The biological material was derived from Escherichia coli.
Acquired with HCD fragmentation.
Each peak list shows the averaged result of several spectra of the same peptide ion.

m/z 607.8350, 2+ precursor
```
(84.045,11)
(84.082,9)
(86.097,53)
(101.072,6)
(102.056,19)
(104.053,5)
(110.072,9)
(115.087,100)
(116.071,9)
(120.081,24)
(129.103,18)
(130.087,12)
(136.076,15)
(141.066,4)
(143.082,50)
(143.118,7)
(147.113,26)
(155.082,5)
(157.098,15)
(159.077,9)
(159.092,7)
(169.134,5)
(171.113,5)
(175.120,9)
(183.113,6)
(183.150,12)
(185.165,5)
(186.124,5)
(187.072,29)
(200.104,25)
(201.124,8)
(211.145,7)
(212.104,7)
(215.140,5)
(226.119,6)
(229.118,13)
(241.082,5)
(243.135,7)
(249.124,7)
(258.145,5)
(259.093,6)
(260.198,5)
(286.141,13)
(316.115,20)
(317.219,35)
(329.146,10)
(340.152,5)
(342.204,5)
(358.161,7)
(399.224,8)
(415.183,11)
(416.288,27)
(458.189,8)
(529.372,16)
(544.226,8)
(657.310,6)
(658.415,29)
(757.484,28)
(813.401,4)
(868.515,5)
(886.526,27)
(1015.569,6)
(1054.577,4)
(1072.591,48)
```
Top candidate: (carb)-VGEEVEIVGIK
Match confidence: 99%
Modifications: carbamylation on the N-terminus | Theoretical neutral mass: 1213.6554 Da | Cleavages seen: 10 of 10 | Order not fixed by the main ion series: none
Peak identities:
mz,ion
84.045,imm E-H2O
84.082,imm K-NH3
86.097,imm L/I
102.056,imm E
115.087,a1
129.103,y1-H2O
130.087,y1-NH3
143.082,b1
143.118,internal-GI-CO
147.113,y1
157.098,internal-VG
159.077,internal-GE-CO
171.113,internal-GI
187.072,internal-GE
200.104,b2
201.124,internal-EV-CO
215.140,internal-EI-CO
229.118,internal-EV
241.082,internal-EE-H2O
243.135,internal-EI
259.093,internal-EE
260.198,y2
316.115,internal-GEE
317.219,y3
329.146,b3
340.152,internal-EEV-H2O
342.204,internal-VEI
358.161,internal-EEV
399.224,internal-EIVG
415.183,internal-GEEV
416.288,y4
458.189,b4
529.372,y5
658.415,y6
757.484,y7
868.515,y8-H2O
886.526,y8
1015.569,y9
1054.577,y10-H2O
1072.591,y10